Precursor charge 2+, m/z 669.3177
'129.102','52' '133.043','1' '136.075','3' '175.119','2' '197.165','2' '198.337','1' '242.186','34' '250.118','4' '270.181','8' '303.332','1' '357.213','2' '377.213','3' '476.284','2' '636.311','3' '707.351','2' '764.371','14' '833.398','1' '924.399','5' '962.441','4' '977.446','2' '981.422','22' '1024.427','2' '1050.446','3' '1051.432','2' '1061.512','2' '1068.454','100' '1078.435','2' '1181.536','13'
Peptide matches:
1) (cam)-VLSGC(cam)GAC(cam)VTTR (75%)
Observed mass: 1336.621 Da
Fragment ions: {"129.102": "a1", "133.043": "imm. C(cam)", "175.119": "y1", "242.186": "a2", "270.181": "b2", "357.213": "b3", "377.213": "y3", "476.284": "y4", "636.311": "y5", "707.351": "y6", "764.371": "y7", "924.399": "y8", "981.422": "y9", "1050.446": "y10-H2O", "1051.432": "y10-NH3", "1068.454": "y10", "1181.536": "y11"}

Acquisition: Species sampled: Schistosoma mansoni. Dissected worm fragments were sonicated, denatured with RapiGest, reduced, alkylated and trypsin-digested; 700 ng of peptides per run were separated over a 90 min gradient on a Q Exactive HF in positive mode with Top16 DDA. Conditions of this sample: material: esophageal fragment of adult worm; time: adult, 45 days after mouse infection. The proteins underwent trypsin digestion. For these measurements the instrument was Q Exactive HF.